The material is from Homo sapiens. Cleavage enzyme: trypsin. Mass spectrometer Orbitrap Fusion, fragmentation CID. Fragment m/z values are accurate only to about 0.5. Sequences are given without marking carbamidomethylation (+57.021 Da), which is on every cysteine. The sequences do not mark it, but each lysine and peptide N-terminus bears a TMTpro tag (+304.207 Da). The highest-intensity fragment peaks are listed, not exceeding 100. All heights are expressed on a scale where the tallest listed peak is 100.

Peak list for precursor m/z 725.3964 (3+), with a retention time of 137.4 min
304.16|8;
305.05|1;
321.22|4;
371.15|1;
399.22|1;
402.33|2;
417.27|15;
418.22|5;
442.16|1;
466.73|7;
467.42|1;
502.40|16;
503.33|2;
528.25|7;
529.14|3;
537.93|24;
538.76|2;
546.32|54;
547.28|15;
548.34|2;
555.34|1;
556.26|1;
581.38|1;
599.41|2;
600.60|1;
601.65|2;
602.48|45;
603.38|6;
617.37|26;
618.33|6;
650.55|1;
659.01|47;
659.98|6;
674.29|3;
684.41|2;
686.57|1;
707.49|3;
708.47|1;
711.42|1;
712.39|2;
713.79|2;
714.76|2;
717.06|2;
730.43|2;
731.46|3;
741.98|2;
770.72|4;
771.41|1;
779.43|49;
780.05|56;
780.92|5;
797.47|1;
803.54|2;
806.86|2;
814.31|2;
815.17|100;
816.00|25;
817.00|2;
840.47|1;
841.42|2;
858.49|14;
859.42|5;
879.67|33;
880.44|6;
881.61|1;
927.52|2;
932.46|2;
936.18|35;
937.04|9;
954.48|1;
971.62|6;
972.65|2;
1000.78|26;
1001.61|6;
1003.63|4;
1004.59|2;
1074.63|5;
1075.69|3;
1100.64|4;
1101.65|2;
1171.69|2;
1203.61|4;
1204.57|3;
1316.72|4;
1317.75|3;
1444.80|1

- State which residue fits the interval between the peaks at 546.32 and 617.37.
  A gap of 71.05 fits alanine (A), residue mass 71.04.

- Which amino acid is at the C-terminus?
  R, arginine.

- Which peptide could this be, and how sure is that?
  {"LQGAEEAAELQLAELER": "high"}

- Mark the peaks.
  304.16 -> y2, 417.27 -> y3, 502.40 -> b7++, 528.25 -> y4-H2O, 529.14 -> y4-H2O isotope, 537.93 -> b8++, 546.32 -> y4, 547.28 -> y4 isotope, 599.41 -> y5-H2O, 600.60 -> y5-H2O isotope, 602.48 -> b9++, 617.37 -> y5, 618.33 -> y5 isotope, 659.01 -> b10++, 674.29 -> b4, 730.43 -> y6, 779.43 -> b12++, 815.17 -> y15++ or b13++, 858.49 -> y7, 859.42 -> y7 isotope, 879.67 -> b14++, 932.46 -> b6, 936.18 -> b15++, 971.62 -> y8, 972.65 -> y8 isotope, 1000.78 -> b16++, 1003.63 -> b7, 1004.59 -> b7 isotope, 1074.63 -> b8, 1075.69 -> b8 isotope, 1100.64 -> y9, 1101.65 -> y9 isotope, 1171.69 -> y10, 1203.61 -> b9, 1204.57 -> b9 isotope, 1316.72 -> b10, 1317.75 -> b10 isotope, 1444.80 -> b11